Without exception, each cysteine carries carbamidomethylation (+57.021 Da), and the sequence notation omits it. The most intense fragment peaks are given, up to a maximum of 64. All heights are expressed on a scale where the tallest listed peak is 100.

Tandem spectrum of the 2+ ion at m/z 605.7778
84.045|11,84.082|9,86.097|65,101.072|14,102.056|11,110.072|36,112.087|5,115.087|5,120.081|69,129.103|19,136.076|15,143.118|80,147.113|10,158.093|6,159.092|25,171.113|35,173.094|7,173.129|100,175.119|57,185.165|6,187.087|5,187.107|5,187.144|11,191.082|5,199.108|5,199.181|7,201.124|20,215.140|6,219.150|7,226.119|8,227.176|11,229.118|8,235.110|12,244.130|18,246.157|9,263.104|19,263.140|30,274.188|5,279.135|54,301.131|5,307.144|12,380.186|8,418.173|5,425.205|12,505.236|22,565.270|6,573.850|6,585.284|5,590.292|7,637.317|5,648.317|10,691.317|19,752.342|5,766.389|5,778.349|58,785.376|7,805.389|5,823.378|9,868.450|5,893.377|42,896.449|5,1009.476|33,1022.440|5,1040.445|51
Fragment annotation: 175.119 [y1+ +R] | 505.236 [y4+ +NTD] | 691.317 [y5+ +W] | 778.349 [y6+ +S] | 893.377 [y7+ +D] | 1040.445 [y8+ +F] | 171.113 [b2+ +AV] | 158.093 [y1-NH3+] | 1022.440 [y8-H2O+] | 143.118 [a2+] | 112.087 [Imm-R-NH3] | 120.081 [Imm-F] | 159.092 [Imm-W]
Putative peptide: AVFDSWNTDR (confidence 0.99)
Modified residues: none
Cleavages seen: 6 of 9
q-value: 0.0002
Organism: Streptomyces rimosus
Precursor neutral mass: 1209.541 Da

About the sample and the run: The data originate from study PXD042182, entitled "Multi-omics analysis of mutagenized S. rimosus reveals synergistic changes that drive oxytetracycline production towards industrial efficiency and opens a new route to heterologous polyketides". The sample was obtained from Streptomyces rimosus subsp. rimosus. The sample: material: cells. The digest was prepared with trypsin. The instrument was Q Exactive HF. Fragments with a clear isotope pattern were recalculated as singly charged ions.